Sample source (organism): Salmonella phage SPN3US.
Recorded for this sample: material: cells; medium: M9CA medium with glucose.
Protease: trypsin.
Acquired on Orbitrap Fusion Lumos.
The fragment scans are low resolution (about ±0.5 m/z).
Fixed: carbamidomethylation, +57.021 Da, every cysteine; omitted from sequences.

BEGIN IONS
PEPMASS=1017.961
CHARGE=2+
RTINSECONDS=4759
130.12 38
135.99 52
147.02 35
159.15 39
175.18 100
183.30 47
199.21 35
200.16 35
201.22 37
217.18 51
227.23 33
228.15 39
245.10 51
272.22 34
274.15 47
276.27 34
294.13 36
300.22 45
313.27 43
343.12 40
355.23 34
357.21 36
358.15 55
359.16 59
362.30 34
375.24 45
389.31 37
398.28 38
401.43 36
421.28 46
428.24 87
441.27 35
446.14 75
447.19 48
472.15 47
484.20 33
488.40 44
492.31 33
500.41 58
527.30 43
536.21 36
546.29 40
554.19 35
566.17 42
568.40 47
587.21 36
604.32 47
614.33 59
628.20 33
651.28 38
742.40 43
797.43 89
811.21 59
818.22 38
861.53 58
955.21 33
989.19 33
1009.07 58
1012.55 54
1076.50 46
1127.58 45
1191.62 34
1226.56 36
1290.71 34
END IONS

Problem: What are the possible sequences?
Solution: DENSWLVDGGTPIDDVM(ox)R (0.99)

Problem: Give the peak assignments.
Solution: y1 (175.18) | b4 (446.14) | b3 (359.16) | y7 (861.53) | precursor-H2O 2+ (1009.07) | a2 (217.18) | b2 (245.10) | y10 (1076.50) | y3 (421.28) | immonium W (159.15) | y5 (651.28) | y4 (536.21) | y12 (1290.71) | y11 (1191.62)

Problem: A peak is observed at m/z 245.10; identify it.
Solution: What appears at m/z 245.10 is b2, namely the first 2 residues (DE), charge 1+.

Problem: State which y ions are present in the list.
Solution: y1, y3, y4, y5, y7, y10, y11 and y12.

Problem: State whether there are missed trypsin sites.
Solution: Zero.

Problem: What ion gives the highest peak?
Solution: What appears at m/z 175.18 is y1, namely the last residue (R), charge 1+.